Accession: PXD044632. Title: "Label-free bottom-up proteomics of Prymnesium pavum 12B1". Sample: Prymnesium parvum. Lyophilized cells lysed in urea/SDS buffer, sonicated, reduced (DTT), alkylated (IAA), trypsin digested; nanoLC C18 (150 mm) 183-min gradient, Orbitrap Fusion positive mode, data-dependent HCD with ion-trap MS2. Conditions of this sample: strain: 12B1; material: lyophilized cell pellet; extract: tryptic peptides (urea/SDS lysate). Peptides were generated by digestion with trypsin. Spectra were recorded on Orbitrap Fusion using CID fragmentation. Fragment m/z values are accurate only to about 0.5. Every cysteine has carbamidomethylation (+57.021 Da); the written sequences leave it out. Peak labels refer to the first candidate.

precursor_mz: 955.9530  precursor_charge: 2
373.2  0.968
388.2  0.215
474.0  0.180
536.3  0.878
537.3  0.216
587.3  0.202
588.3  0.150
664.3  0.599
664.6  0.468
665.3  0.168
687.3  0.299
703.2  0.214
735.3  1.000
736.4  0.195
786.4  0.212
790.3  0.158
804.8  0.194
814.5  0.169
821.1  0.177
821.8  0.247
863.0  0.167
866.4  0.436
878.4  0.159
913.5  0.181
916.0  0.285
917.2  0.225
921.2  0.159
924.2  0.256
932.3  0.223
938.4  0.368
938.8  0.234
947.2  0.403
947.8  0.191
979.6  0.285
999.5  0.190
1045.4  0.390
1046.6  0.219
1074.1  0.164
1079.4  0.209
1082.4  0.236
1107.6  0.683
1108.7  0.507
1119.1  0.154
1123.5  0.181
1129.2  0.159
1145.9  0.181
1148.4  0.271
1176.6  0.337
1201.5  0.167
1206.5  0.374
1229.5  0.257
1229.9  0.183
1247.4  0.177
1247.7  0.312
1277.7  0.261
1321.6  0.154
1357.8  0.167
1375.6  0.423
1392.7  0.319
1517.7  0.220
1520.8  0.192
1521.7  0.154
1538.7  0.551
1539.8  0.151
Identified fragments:
m/z 373.2: y3 +PTR
m/z 536.3: y4 +Y
m/z 664.3: y6 +GA
m/z 735.3: y7 +A
m/z 866.4: y8 +M
m/z 979.6: y9 +L
m/z 1107.6: y10 +Q
m/z 1206.5: y11 +V
m/z 1277.7: y12 +A
m/z 1392.7: y13 +D
m/z 932.3: b9
m/z 1045.4: b10 +L
m/z 1176.6: b11 +M
m/z 1247.7: b12 +A
m/z 1375.6: b14 +GA
m/z 1538.7: b15 +Y
m/z 388.2: b4-18
m/z 687.3: b7-18
m/z 1520.8: b15-18
m/z 947.2: precursor-18^2+
m/z 537.3: y4 M+1
m/z 736.4: y7 M+1
m/z 1046.6: b10 M+1
m/z 1108.7: y10 M+1
m/z 1521.7: b15-18 M+1
m/z 1539.8: b15 M+1
ID: CSGTIDAVQLMAGAYPTR
Posterior probability: 99%
Lower-ranked matches: none
Calculated mass: 1909.9026 Da
Intensity explained: 57%
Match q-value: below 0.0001
From protein: Calmodulin (AB1Y20_001329, A0AB34KD48)
Location: 660-677
Protein's organism: Prymnesium parvum
Precursor neutral mass: 1909.891 Da
Residues the ladder does not order: C1-I5, G13-A14, P16-R18